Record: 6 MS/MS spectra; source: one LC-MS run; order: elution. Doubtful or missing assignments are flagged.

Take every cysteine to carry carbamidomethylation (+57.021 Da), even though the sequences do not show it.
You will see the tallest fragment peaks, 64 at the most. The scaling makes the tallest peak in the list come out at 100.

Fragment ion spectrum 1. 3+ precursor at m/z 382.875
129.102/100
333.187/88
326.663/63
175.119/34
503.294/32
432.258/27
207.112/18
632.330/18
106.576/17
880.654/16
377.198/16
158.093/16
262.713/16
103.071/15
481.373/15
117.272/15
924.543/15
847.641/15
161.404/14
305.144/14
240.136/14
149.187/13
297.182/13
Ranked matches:
1. KEEKEAVSAR | firm, 99%
PTMs: none
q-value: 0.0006
Interpreted peaks:
m/z 158.093: y1-NH3
m/z 175.119: y1
m/z 240.136: b2-H2O
m/z 333.187: y3
m/z 377.198: precursor-NH3³⁺
m/z 432.258: y4
m/z 503.294: y5
m/z 632.330: y6

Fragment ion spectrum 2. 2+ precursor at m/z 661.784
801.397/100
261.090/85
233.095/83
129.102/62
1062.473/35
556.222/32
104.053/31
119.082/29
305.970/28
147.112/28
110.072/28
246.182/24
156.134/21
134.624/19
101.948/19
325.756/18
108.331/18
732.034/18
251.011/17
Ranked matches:
1. METCPLDDDVK | good, 90%
PTMs: only the fixed ones
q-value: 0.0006
Interpreted peaks:
m/z 104.053: immonium M
m/z 129.102: y1-H2O
m/z 147.112: y1
m/z 233.095: a2
m/z 246.182: y2
m/z 261.090: b2
m/z 556.222: internal-PLDDD
m/z 801.397: y7
m/z 1062.473: y9

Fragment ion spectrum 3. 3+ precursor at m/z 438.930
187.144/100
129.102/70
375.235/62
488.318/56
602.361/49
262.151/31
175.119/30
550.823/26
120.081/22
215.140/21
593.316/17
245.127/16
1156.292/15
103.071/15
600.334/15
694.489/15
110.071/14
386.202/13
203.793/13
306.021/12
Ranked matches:
1. TLKEQLNLLSR | firm, 99%
PTMs: none
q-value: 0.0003
Interpreted peaks:
m/z 175.119: y1
m/z 187.144: a2
m/z 215.140: b2
m/z 245.127: y2-NH3
m/z 262.151: y2
m/z 375.235: y3
m/z 386.202: internal-KEQ
m/z 488.318: y4
m/z 550.823: y9²⁺
m/z 600.334: b5
m/z 602.361: y5

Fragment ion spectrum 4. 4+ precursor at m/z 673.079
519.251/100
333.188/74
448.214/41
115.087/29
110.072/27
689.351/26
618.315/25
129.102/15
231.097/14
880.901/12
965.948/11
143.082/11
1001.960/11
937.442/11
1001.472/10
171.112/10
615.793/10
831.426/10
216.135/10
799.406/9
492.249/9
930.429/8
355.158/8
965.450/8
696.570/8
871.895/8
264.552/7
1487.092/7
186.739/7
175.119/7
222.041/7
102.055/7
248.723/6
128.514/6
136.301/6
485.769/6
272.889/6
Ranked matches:
1. AATEVSKELSESQVHMMAAAVADGTR | firm, 99%
PTMs: none
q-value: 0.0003
Interpreted peaks:
m/z 102.055: immonium E
m/z 110.072: immonium H
m/z 115.087: a2
m/z 143.082: b2
m/z 171.112: internal-AV
m/z 175.119: y1
m/z 216.135: a3
m/z 231.097: internal-TE
m/z 333.188: y3
m/z 355.158: b4-H2O
m/z 448.214: y4
m/z 519.251: y5
m/z 615.793: y12²⁺
m/z 618.315: y6
m/z 689.351: y7
m/z 831.426: y9
m/z 871.895: y17-H2O²⁺
m/z 880.901: y17²⁺
m/z 937.442: y18²⁺
m/z 965.450: b18²⁺
m/z 965.948: b18²⁺ isotope
m/z 1001.960: y19²⁺

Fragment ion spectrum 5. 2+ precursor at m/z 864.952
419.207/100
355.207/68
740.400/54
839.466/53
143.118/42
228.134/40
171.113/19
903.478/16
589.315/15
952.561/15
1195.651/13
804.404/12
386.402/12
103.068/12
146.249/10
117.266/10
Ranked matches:
1. AVGLEDQIVSQGIPM[+15.9949]R | good, 90%
PTMs: oxidation on M15
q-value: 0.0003
Interpreted peaks:
m/z 143.118: a2
m/z 171.113: b2
m/z 228.134: b3
m/z 355.207: y3-CH4SO
m/z 419.207: y3
m/z 589.315: y5
m/z 740.400: y7-CH4SO
m/z 804.404: y7
m/z 903.478: y8
m/z 952.561: y9-CH4SO
m/z 1195.651: y11-CH4SO

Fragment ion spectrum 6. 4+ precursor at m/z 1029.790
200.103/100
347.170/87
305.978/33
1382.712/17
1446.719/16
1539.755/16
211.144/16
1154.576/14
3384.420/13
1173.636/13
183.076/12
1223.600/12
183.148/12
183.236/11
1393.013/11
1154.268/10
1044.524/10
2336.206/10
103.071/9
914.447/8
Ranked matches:
1. AQFVPLPVSVSVEFAVAATDCIAKEVVDPTKCNLLAEK | tentative, 60%
Interpreted peaks:
m/z 183.076: b2-NH3
m/z 183.148: internal-PL-CO
m/z 200.103: b2
m/z 211.144: internal-PL
m/z 347.170: b3
m/z 1044.524: y18²⁺
m/z 1154.268: y32³⁺
m/z 1173.636: y10
m/z 1223.600: y22²⁺
m/z 1446.719: y26²⁺
m/z 1539.755: y28²⁺

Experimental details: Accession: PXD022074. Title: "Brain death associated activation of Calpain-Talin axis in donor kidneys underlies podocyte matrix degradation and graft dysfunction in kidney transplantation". Taxon: Homo sapiens. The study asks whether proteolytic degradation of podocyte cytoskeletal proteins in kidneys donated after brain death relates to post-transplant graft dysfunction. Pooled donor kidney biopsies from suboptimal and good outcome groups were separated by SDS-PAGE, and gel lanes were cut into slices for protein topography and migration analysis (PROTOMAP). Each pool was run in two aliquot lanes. Conditions of this sample: run type: fraction series; material: kidney cortex biopsy, pooled; fraction: gel slice 03. The proteins had been digested by trypsin. The experiment used Q Exactive HF as its mass spectrometer.